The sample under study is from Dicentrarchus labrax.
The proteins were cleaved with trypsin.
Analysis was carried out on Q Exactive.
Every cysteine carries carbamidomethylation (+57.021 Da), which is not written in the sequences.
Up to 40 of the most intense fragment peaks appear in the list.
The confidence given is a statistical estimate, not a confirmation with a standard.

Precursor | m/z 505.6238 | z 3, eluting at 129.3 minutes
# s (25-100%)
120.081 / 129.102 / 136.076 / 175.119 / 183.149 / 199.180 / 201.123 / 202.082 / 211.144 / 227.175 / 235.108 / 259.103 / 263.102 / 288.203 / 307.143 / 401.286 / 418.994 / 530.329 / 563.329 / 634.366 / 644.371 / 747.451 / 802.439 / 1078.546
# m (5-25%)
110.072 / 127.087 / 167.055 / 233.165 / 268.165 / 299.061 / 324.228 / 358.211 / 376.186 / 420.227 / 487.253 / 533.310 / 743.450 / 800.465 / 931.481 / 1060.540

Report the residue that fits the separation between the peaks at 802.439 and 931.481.
Difference 129.042, in line with glutamate (E) (residue mass 129.043).

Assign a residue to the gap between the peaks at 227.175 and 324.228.
Taking the difference yields 97.053, in agreement with proline (P), residue mass 97.053.

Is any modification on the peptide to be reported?
The answer is no.

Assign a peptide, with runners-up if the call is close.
{"ILPIFEGTNEILR": "99%"}

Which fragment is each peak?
{"175.119": "y1", "288.203": "y2", "401.286": "y3", "530.329": "y4", "644.371": "y5", "802.439": "y7", "931.481": "y8", "1078.546": "y9", "227.175": "b2", "324.228": "b3", "1060.540": "y9-H2O", "199.180": "a2", "358.211": "internal-PIF", "487.253": "internal-PIFE", "120.081": "immonium F"}

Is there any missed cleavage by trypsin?
There are none.